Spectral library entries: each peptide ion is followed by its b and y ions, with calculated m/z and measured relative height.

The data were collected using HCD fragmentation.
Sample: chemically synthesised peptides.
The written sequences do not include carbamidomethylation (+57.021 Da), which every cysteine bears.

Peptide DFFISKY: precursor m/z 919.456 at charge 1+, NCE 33
{263.103, 999} b2+
{310.176, 330} y2+
{397.208, 320} y3+
{410.171, 829} b3+
{510.292, 110} y4+
{523.255, 100} b4+
{610.287, 70} b5+
{657.361, 70} y5+

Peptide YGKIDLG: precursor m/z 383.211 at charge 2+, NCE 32
{189.123, 351} y2+
{221.092, 122} b2+
{289.153, 257} b5++
{349.187, 230} b3+
{462.271, 405} b4+
{545.329, 149} y5+
{577.298, 999} b5+
{602.351, 742} y6+
{690.382, 67} b6+

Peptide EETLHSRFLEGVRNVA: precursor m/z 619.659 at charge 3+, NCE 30
{259.092, 140} b2+
{360.140, 80} b3+
{427.212, 60} b7++
{459.267, 30} y4+
{500.746, 60} b8++
{557.288, 70} b9++
{558.336, 10} y5+
{580.830, 80} y10++
{610.283, 30} b5+
{615.357, 210} y6+
{621.809, 40} b10++
{624.346, 679} y11++
{650.320, 10} b11++
{692.876, 999} y12++
{744.400, 180} y7+
{749.418, 300} y13++
{799.942, 559} y14++
{857.484, 50} y8+
{864.463, 70} y15++
{884.460, 10} b15++
{1004.552, 30} y9+

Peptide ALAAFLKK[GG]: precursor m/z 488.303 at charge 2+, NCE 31
{185.128, 889} b2+
{256.166, 430} b3+
{261.156, 30} y1+
{325.205, 60} y4++
{327.203, 70} b4+
{360.724, 20} y5++
{389.251, 490} y2+
{396.242, 30} y6++
{452.784, 20} y7++
{474.271, 20} b5+
{502.335, 350} y3+
{649.403, 549} y4+
{720.440, 529} y5+
{791.477, 999} y6+
{904.561, 10} y7+

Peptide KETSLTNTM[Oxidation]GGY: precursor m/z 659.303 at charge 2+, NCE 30
{182.081, 999} y1+
{239.103, 380} y2+
{258.145, 120} b2+
{296.124, 310} y3+
{359.193, 180} b3+
{387.703, 10} b7++
{438.227, 90} b8++
{443.159, 250} y4+
{446.225, 70} b4+
{511.745, 50} b9++
{540.255, 100} b10++
{544.207, 210} y5+
{559.309, 360} b5+
{568.766, 70} b11++
{658.250, 90} y6+
{660.356, 220} b6+
{759.298, 120} y7+
{774.399, 180} b7+
{872.382, 20} y8+
{875.447, 170} b8+
{1022.482, 200} b9+
{1079.504, 80} b10+
{1136.525, 110} b11+

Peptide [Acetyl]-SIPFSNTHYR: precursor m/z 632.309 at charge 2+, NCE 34
{175.119, 270} y1+
{243.134, 40} b2+
{338.182, 100} y2+
{340.187, 30} b3+
{389.186, 70} y6++
{462.720, 110} y7++
{475.241, 110} y3+
{511.246, 999} y8++
{567.788, 40} y9++
{576.289, 90} y4+
{690.332, 150} y5+
{777.364, 669} y6+
{924.432, 470} y7+
{1021.485, 969} y8+

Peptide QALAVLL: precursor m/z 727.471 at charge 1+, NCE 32
{200.103, 380} b2+
{245.186, 160} y2+
{313.187, 859} b3+
{344.254, 20} y3+
{384.224, 999} b4+
{483.293, 500} b5+
{596.377, 100} b6+

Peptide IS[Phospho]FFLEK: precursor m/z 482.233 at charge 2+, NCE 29
{147.113, 529} y1+
{276.155, 829} y2+
{281.090, 280} b2+
{389.239, 999} y3+
{536.308, 909} y4+
{575.227, 60} b4+
{683.376, 779} y5+
{850.375, 859} y6+

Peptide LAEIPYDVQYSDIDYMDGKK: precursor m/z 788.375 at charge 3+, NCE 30
{147.113, 70} y1+
{185.128, 769} b2+
{275.208, 30} y2+
{314.171, 979} b3+
{332.229, 170} y3+
{427.255, 80} b4+
{578.297, 100} y5+
{586.269, 40} y10++
{741.360, 180} y6+
{781.364, 30} y13++
{838.877, 90} y14++
{856.387, 170} y7+
{901.467, 20} b8+
{920.409, 60} y15++
{968.935, 999} y16++
{1025.477, 110} y17++
{1084.498, 130} y9+
{1171.530, 320} y10+
{1334.593, 350} y11+
{1462.652, 160} y12+
{1561.720, 50} y13+
{1676.747, 40} y14+

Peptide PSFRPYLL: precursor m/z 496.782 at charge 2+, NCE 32
{132.102, 190} y1+
{185.092, 80} b2+
{244.634, 10} b4++
{245.186, 60} y2+
{293.161, 30} b5++
{374.692, 230} b6++
{431.235, 80} b7++
{488.262, 110} b4+
{505.302, 40} y4+
{585.314, 20} b5+
{661.403, 50} y5+
{748.378, 460} b6+
{808.472, 330} y6+
{861.462, 210} b7+
{895.504, 999} y7+